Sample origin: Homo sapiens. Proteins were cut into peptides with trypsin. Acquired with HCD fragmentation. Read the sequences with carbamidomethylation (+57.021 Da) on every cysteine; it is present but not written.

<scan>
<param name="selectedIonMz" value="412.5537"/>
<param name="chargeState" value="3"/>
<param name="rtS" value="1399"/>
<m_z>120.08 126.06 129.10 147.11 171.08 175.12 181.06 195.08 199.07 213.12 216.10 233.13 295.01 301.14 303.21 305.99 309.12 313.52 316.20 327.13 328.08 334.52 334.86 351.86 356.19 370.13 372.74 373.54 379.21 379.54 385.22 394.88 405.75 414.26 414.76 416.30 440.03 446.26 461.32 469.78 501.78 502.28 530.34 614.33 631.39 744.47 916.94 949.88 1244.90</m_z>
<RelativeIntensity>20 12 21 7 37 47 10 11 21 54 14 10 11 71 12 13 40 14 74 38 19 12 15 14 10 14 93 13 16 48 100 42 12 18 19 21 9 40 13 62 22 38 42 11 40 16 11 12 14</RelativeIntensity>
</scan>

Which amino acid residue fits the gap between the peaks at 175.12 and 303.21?
The gap equals 128.09 and corresponds to lysine (K), which has a residue mass of 128.09.

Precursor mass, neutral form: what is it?
Computed: 1234.639 Da. Method: (m/z − 1.00728) × 3.

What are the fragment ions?
y_1	175.12
y_2	303.21
y_3	416.30
y_4	530.34
y_5	631.39
y_5^2+	316.20
y_6	744.47
y_6^2+	372.74
y_7^2+	446.26
y_7-64^2+	414.26
y_8-17^2+	501.78
b_2-18	199.07
b_3-18	327.13

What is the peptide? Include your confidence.
ESQM[Oxidation]LTNLKR
Conf.: high

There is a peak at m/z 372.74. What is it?
The signal at m/z 372.74 corresponds to y_6^2+, namely the last 6 residues (LTNLKR), charge 2+.

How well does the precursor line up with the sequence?
The expected m/z is 412.5519, making the error +4.3 ppm.

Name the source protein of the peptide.
Centromere protein U (CENPU, Q71F23), residues 295 to 304.

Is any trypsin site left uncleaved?
Yes, 1; the enzyme did not cut after K9.